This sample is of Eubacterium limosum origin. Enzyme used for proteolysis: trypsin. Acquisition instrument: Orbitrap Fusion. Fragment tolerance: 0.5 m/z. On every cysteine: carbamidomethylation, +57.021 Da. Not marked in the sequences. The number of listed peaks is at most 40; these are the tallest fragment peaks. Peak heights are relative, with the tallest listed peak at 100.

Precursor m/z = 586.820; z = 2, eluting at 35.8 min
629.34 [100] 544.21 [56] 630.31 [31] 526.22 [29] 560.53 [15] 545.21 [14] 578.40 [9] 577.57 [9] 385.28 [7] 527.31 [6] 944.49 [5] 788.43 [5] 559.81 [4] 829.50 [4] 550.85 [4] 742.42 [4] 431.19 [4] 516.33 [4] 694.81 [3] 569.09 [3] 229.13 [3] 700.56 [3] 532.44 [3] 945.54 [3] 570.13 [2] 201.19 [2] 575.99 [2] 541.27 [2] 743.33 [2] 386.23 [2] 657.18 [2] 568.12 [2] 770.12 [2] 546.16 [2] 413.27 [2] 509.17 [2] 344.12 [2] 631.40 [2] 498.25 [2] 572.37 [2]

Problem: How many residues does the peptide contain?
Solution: It has 10 residues.

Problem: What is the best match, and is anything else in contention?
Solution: DLDSLPFPLR
Confidence: near certain

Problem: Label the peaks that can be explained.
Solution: a2 201.19, b2 229.13, b3 344.12, y3 385.28, y3 13C 386.23, b4 431.19, a5 516.33, b5-H2O 526.22, b5-H2O 13C 527.31, y4 532.44, b5 544.21, b5 13C 545.21, prec-H2O^2 577.57, y5 629.34, y5 13C 630.31, y6 742.42, y6 13C 743.33, b7 788.43, y7 829.50, y8 944.49, y8 13C 945.54

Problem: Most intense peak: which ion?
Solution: m/z 629.34 represents y5, namely the last 5 residues (PFPLR), charge 1+.